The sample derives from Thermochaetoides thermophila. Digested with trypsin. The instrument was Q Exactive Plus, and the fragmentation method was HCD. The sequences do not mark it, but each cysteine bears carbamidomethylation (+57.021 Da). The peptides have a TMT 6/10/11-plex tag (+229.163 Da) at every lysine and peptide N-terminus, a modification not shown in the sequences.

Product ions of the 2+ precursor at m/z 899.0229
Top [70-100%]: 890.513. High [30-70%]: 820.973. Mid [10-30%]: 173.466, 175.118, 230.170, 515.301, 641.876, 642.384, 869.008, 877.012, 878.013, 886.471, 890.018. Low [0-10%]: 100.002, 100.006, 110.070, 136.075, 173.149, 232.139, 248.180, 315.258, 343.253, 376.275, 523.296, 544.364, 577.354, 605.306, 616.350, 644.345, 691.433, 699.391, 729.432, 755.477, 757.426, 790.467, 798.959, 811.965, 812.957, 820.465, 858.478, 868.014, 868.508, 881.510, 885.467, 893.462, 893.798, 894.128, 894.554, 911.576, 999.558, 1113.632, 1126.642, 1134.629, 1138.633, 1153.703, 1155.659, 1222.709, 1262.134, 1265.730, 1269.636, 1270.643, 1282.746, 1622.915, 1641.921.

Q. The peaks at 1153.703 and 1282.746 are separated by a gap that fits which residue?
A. Spacing 129.043 -> glutamate (E), residue mass 129.043.

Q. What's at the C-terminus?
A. R = arginine.

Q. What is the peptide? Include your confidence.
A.
* LGDEIEIRPGIVTR	almost certain, 99%

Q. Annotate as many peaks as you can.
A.
175.118  y1
230.170  tag ion
315.258  a1
343.253  b1
515.301  b3
577.354  y10^2
616.350  a4
641.876  y11^2
644.345  b4
699.391  y12^2
729.432  a5
757.426  b5
811.965  b13^2
858.478  a6
886.471  b6
890.018  parent-H2O^2
890.513  parent-NH3^2
894.554  y8-NH3
911.576  y8
999.558  b7
1138.633  b8-NH3
1153.703  y10
1155.659  b8
1282.746  y11
1622.915  b13

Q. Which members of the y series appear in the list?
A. y1, y8, y10, y11 and y12.

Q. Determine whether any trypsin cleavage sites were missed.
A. Zero.

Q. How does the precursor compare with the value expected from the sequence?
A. The m/z should be 899.0252 in theory, so the error is -2.6 ppm.